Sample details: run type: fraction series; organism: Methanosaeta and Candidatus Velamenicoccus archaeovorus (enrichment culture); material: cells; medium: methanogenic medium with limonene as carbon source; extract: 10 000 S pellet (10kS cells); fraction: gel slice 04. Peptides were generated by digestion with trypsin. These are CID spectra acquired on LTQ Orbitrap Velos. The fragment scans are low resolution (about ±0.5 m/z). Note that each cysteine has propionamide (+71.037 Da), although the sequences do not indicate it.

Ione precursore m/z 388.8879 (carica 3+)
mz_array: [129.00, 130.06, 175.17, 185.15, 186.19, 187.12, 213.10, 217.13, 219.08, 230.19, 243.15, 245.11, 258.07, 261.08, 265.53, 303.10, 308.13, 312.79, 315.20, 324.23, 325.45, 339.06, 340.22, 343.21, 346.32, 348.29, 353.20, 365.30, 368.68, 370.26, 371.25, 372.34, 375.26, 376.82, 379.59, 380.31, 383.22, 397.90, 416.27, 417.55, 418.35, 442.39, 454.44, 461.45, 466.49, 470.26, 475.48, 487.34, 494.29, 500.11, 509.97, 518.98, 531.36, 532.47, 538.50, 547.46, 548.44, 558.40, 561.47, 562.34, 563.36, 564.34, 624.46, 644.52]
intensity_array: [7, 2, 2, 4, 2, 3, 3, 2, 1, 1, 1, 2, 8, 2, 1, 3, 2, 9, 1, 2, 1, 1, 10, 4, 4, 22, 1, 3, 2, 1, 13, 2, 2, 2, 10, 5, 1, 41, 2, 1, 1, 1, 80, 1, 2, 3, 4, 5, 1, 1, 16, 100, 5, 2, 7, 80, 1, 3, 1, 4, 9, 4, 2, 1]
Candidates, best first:
- AGEIVAHAIQR | 99%
Bonds covered: 9 of 10; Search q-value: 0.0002; Order not shown by the fragments: Q10-R11
Annotated peaks: {"129.00": "b2", "258.07": "b3", "303.10": "y2", "312.79": "y5(2+)", "343.21": "a4", "348.29": "y6(2+)", "371.25": "b4", "372.34": "b4 iso1", "397.90": "y7(2+)", "416.27": "y3", "454.44": "y8(2+)", "487.34": "y4", "509.97": "y9-18(2+)", "518.98": "y9(2+)", "547.46": "y10(2+)"}